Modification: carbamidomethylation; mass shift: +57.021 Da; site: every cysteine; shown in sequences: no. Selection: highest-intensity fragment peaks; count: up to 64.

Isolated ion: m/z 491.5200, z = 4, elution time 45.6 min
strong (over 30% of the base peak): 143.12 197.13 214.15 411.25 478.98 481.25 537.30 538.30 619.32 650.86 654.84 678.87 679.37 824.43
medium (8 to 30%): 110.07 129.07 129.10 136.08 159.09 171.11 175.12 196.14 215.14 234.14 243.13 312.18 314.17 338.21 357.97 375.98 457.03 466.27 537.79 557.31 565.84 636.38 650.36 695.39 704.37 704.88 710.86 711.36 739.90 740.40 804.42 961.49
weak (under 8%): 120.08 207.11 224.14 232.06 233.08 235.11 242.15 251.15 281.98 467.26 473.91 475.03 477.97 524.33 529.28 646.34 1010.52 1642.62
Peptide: QILEAVAYLHENGIVHR with an M+1 precursor
Est. probability: 90%
Alternatives: nothing close
Calculated mass: 1961.0483 Da; Share of listed intensity explained: 67%; Bond coverage: 14 of 16; Species: Homo sapiens; Neutral mass: 1962.051 Da (M+1 peak)
Identified fragments: [(110.07, "immonium H"), (136.08, "immonium Y"), (143.12, "internal AV-CO"), (171.11, "internal AV"), (175.12, "y1"), (207.11, "internal AY-CO"), (214.15, "a2"), (215.14, "internal LE-CO"), (224.14, "b2-H2O"), (235.11, "internal AY"), (242.15, "b2"), (243.13, "internal LE"), (251.15, "internal LH"), (312.18, "y2"), (314.17, "internal LEA"), (338.21, "b3-NH3"), (411.25, "y3"), (466.27, "b4-H2O"), (467.26, "b4-NH3"), (481.25, "y8++"), (524.33, "y4"), (529.28, "y9-NH3++"), (537.30, "b5-H2O"), (537.79, "y9++"), (538.30, "y9++ M+1"), (619.32, "y10++"), (636.38, "b6-H2O"), (646.34, "y11-NH3++"), (654.84, "y11++"), (695.39, "y6"), (704.37, "y12++"), (704.88, "y12++ M+1"), (710.86, "b13-H2O++"), (711.36, "b13-NH3++"), (739.90, "y13++"), (740.40, "y13++ M+1"), (804.42, "y14++"), (824.43, "y7"), (961.49, "y8")]

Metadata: Organism(s): Homo sapiens. Peptides were generated by digestion with trypsin. The experiment used HCD for fragmentation.